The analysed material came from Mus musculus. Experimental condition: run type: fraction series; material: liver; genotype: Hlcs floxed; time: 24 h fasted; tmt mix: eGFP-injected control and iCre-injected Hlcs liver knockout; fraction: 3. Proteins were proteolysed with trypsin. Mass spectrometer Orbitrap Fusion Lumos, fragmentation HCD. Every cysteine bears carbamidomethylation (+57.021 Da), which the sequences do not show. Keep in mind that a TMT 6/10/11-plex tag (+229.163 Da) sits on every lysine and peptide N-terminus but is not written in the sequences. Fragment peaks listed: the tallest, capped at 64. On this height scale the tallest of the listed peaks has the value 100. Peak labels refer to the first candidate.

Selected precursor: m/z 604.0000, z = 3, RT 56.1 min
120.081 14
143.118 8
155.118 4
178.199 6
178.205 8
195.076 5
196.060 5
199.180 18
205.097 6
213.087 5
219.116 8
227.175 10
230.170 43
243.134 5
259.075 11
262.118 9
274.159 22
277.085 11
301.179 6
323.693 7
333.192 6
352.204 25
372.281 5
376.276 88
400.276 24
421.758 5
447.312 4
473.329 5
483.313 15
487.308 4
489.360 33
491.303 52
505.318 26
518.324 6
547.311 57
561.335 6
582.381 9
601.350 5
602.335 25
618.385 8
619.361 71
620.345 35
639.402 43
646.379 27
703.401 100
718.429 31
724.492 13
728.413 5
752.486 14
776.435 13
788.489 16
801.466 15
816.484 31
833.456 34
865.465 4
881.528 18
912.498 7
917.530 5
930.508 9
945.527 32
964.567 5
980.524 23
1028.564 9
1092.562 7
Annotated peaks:
- 376.276: y1
- 491.303: y2
- 619.361: y3
- 718.429: y4
- 865.465: y5
- 400.276: b2
- 547.311: b3
- 646.379: b4
- 703.401: b5
- 816.484: b6
- 945.527: b7
- 1092.562: b8
- 601.350: y3-H2O
- 602.335: y3-NH3
- 301.179: y3-H2O^2
- 801.466: y5-CH4SO
- 930.508: y6-CH4SO
- 483.313: b3-CH4SO
- 582.381: b4-CH4SO
- 639.402: b5-CH4SO
- 752.486: b6-CH4SO
- 881.528: b7-CH4SO
- 1028.564: b8-CH4SO
- 372.281: a2
- 618.385: a4
- 788.489: a6
- 917.530: a7
- 243.134: IE internal
- 259.075: EM(ox)-H2O internal
- 277.085: EM(ox) internal
- 230.170: cleaved tag
Ranking:
1. GLM(ox)VGIEM(ox)VQDK	99%
Modified residues: oxidation on M3 and oxidation on M8 | Formula: C72[13C]8H138N16[15N]2O24S2 | Calculated monoisotopic mass: 1808.9782 Da | Mass error: -0.0 ppm | Explained intensity: 67% | Bond coverage: 10 of 11 | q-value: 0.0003 | Order taken from the database: G1-L2